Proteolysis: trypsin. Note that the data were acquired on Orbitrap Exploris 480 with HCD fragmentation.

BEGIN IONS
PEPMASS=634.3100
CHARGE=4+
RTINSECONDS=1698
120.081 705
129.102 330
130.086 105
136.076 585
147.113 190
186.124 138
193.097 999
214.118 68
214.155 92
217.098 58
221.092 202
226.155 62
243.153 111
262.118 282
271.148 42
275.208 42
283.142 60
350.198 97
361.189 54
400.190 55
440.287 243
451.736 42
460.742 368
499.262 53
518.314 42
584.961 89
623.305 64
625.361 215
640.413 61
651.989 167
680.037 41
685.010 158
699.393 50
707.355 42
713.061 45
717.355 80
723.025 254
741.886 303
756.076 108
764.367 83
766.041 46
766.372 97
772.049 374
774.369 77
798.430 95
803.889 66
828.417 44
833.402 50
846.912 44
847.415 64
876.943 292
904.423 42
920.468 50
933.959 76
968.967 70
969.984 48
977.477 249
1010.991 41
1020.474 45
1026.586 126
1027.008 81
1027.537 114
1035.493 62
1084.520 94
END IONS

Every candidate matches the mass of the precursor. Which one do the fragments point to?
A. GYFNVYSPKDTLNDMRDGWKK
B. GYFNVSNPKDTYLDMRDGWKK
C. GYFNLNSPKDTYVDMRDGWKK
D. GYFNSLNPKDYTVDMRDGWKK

It's B: GYFNVSNPKDTYLDMRDGWKK. Matched b and y ions by option: 14 for A, 18 for B, 11 for C and 11 for D.

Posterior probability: 99%
Fragment matches: 193.10 is a2, 120.08 is immonium F, 136.08 is immonium Y, 772.05 is y19^3, 460.74 is y7^2, 129.10 is y1-H2O, 876.94 is y14^2, 262.12 is int(FN), 723.03 is y18^3, 977.48 is y16^2, 221.09 is b2, 147.11 is y1, 651.99 is y16^3, 685.01 is y17^3, 186.12 is int(NV-CO), 130.09 is y1-NH3, 584.96 is y14^3, 764.37 is y12^2, 1027.01 is y17^2, 933.96 is y15^2, 968.97 is y16-NH3^2, 214.12 is int(NV), 1035.49 is y8, 226.16 is int(PK), 361.19 is int(FNV), 920.47 is y7, 828.42 is y13^2, 275.21 is y2, 451.74 is y7-H2O^2, 518.31 is y4